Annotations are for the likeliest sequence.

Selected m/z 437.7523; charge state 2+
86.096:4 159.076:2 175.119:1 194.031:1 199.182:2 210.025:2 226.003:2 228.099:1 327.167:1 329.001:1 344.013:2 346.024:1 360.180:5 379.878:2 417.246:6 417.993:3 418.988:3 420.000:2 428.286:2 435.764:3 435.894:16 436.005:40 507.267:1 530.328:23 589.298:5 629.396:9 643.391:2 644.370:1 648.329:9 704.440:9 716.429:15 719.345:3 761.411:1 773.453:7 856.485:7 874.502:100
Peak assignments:
* 86.096 = Imm-L/I
* 159.076 = b(2)
* 175.119 = y(1)
* 228.099 = b(3)-18
* 327.167 = b(4)-18
* 417.246 = y(3)
* 530.328 = y(4)
* 629.396 = y(5)
* 716.429 = y(6)
* 773.453 = y(7)
* 874.502 = parent
Top hit: TGSVLIER
Chance of being right: 0.99
Also possible: none
Modified residues: none | Chemical formula: C37H67N11O13 | Calculated monoisotopic mass: 873.4920 Da | Precursor error: -2.2 ppm | Intensity explained: 57% | Bond coverage: 6 of 7 | Precursor neutral mass: 873.490 Da | Order taken from the database: I6-E7

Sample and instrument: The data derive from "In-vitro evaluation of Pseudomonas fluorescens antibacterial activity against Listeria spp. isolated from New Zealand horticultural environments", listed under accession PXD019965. The sample was prepared from Pseudomonas fluorescens. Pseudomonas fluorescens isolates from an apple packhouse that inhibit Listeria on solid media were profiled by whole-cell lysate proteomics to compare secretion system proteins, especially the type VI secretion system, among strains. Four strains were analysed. The sample: material: cells; medium: BHI broth; time: 24 h growth; extract: whole-cell lysate, tryptic digest. The proteins were cleaved with trypsin. MS/MS acquired on TripleTOF 6600.